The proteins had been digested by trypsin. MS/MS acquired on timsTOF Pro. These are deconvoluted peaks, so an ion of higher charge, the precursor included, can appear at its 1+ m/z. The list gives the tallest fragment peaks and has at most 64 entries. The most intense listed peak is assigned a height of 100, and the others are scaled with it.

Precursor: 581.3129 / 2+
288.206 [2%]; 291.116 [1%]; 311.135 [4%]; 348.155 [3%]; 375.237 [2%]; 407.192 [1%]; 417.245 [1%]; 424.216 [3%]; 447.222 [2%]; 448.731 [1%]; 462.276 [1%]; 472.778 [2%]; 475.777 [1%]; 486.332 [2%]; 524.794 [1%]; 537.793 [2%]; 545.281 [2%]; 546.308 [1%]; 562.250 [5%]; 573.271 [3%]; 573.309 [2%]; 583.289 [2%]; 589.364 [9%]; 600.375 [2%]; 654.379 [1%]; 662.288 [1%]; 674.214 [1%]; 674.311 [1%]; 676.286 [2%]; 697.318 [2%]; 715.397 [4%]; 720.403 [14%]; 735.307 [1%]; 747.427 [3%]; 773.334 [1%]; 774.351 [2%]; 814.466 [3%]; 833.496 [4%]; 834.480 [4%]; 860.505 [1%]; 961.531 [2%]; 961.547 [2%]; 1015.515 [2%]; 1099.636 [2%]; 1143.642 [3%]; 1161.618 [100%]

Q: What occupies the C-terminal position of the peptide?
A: The residue is arginine (R).

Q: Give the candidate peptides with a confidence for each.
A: EAQIMK[hydroxyisobutyryl]SLR (90%)

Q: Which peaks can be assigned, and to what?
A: [(288.206, "y2"), (375.237, "y3"), (589.364, "y4"), (720.403, "y5"), (833.496, "y6"), (417.245, "y6(2+)"), (961.547, "y7"), (573.271, "b5"), (311.135, "b3-H2O"), (424.216, "b4-H2O")]